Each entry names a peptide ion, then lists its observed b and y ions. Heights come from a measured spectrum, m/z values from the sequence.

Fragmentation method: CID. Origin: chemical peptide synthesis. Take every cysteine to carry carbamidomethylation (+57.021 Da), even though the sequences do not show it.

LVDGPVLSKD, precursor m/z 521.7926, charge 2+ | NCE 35
213.160 19 b2
262.140 15 y2
281.166 5 y5++
328.187 9 b3
329.692 4 y6++
349.172 11 y3
358.203 2 y7++
385.208 4 b4
415.716 4 y8++
455.274 41 b9++
462.256 22 y4
465.251 8 y9++
482.261 6 b5
561.324 2 y5
581.329 11 b6
658.377 23 y6
694.413 12 b7
715.398 65 y7
781.445 14 b8
830.425 100 y8
909.540 9 b9
929.494 4 y9

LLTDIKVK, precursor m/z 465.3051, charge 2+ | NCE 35
147.113 1 y1
227.175 20 b2
246.181 2 y2
328.223 3 b3
352.221 10 y6++
374.276 2 y3
408.763 9 y7++
443.250 8 b4
487.360 11 y4
556.334 2 b5
602.387 10 y5
703.435 100 y6
783.497 5 b7
816.519 5 y7

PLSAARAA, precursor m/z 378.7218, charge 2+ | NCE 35
211.144 32 b2
298.176 8 b3
317.193 2 y3
334.198 5 b7++
388.230 7 y4
459.267 9 y5
546.299 100 y6
659.383 8 y7

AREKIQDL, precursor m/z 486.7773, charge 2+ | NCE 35
228.146 5 b2
247.129 7 y2
299.687 4 b5++
308.687 2 y5++
357.188 22 b3
363.716 6 b6++
373.208 2 y6++
375.187 6 y3
421.230 100 b7++
451.259 4 y7++
598.367 22 b5
616.366 2 y5
726.426 15 b6
745.409 5 y6
841.453 2 b7

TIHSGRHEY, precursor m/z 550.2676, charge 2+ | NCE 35
182.081 37 y1
311.124 20 y2
331.156 2 y5++
374.672 2 y6++
439.230 12 b4
443.202 2 y7++
448.183 1 y3
459.731 100 b8++
496.251 49 b5
499.744 5 y8++
604.284 29 y4
652.353 2 b6
661.305 14 y5
789.411 69 b7
885.396 1 y7
918.454 82 b8

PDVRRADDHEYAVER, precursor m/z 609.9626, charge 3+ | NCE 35
348.201 8 b6++
405.714 18 b7++
452.220 5 y7++
463.228 100 b8++
468.257 16 b4
509.733 3 y8++
596.279 5 b10++
637.330 11 y5
713.329 16 b12++
762.863 3 b13++
766.373 5 y6
827.384 16 b14++
903.432 76 y7
1018.459 11 y8

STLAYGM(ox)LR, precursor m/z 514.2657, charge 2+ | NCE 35
175.119 4 y1
189.087 6 b2
288.203 7 y2
302.171 16 b3
328.165 3 y5++
373.208 49 b4
420.226 50 y7++
435.238 6 y3
470.750 1 y8++
492.260 90 y4
536.271 30 b5
593.293 2 b6
655.323 100 y5
726.360 61 y6
740.328 5 b7
839.444 28 y7
853.412 6 b8

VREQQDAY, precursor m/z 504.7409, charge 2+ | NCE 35
182.081 42 y1
253.118 10 y2
256.177 6 b2
257.143 1 b4++
368.145 7 y3
378.685 6 b6++
385.219 2 b3
414.204 71 b7++
496.204 81 y4
513.278 8 b4
641.337 17 b5
753.305 5 y6
756.363 18 b6
827.401 100 b7

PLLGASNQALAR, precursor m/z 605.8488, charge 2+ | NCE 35
175.119 2 y1
211.144 26 b2
246.156 8 y2
324.228 16 b3
359.240 8 y3
381.250 6 b4
415.728 2 y8++
430.277 12 y4
444.238 1 y9++
452.287 14 b5
500.780 34 y10++
539.319 6 b6
557.322 7 y11++
558.336 10 y5
653.362 2 b7
672.379 19 y6
759.411 58 y7
781.420 4 b8
830.448 25 y8
852.457 4 b9
887.469 100 y9
965.541 6 b10
1000.553 85 y10
1036.579 5 b11
1113.637 4 y11

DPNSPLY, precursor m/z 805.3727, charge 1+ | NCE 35
295.165 5 y2
327.130 5 b3
392.218 68 y3
414.162 56 b4
479.250 22 y4
511.215 7 b5
593.293 5 y5
624.299 100 b6
690.346 8 y6

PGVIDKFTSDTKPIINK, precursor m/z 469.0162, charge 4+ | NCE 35
155.081 4 b2
244.166 1 y4++
254.150 8 b3
261.156 2 y2
292.692 22 y5++
339.198 5 y9+++
356.739 2 y6++
367.234 6 b4
374.240 5 y3
379.216 3 b7++
407.263 100 y7++
421.903 9 y11+++
429.740 3 b8++
430.563 5 b12+++
482.261 9 b5
487.324 3 y4
500.608 2 b14+++
502.944 2 y13+++
508.293 10 y9++
530.769 100 b10++
538.303 2 b15+++
540.638 9 y14+++
558.817 16 y10++
573.661 10 y15+++
576.317 4 b16+++
581.293 8 b11++
584.377 61 y5
592.668 28 y16+++
610.356 8 b6
632.351 15 y11++
645.340 9 b12++
693.867 4 b13++
757.424 1 b7
806.951 4 b15++

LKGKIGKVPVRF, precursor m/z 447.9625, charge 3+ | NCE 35
166.086 5 y1
242.186 8 b2
259.658 18 y4++
299.208 3 b3
309.192 6 y5++
322.187 1 y2
363.255 14 b7++
373.240 4 y6++
401.750 3 y7++
412.789 37 b8++
421.256 6 y3
427.303 4 b4
458.292 3 y8++
518.309 71 y4
522.340 3 y9++
550.851 100 y10++
588.901 5 b11++
597.408 3 b6
614.898 25 y11++
617.377 14 y5
725.503 5 b7
802.493 2 y7
824.572 4 b8
915.577 1 y8